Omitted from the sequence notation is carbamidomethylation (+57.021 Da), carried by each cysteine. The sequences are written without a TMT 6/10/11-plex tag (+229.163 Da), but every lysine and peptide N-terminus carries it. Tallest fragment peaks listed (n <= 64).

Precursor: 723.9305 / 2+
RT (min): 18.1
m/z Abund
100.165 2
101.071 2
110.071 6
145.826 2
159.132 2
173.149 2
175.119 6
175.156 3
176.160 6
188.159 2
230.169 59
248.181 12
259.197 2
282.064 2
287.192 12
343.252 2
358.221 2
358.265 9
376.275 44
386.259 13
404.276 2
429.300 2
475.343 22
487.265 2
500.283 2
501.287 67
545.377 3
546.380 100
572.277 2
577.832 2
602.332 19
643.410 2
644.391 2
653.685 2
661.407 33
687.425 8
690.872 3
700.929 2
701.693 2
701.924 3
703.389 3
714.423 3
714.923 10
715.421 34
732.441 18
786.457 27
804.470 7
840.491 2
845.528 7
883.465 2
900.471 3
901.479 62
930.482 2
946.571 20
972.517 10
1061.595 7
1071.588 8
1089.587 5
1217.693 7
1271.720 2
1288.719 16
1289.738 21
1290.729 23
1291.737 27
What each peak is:
  546.380 y3
  501.287 b3
  901.479 b7
  230.169 intact tag
  376.275 y1
  715.421 b5
  661.407 y4
  786.457 b6
  475.343 y2
  946.571 y7
  602.332 b4
  732.441 y5
  386.259 b2
  287.192 b1
  714.923 precursor-H2O 2+
  972.517 b8
  358.265 a2
  1071.588 b9
  687.425 a5
  1061.595 y8
  845.528 y6
  883.465 b7-H2O
  259.197 a1
Rank 1: GVDTLAN(+0.98)AVK
Confidence: near certain, 99%
Mods: deamidation on N7; Calculated mass: 1445.8495 Da; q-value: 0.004; Order not fixed by the main ion series: none

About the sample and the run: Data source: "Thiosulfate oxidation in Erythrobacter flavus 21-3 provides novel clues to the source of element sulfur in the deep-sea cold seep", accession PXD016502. Sampled organism(s): Qipengyuania flava. Protein cleavage by trypsin. The fragmentation method was HCD, and the measurements were made on Q Exactive Plus.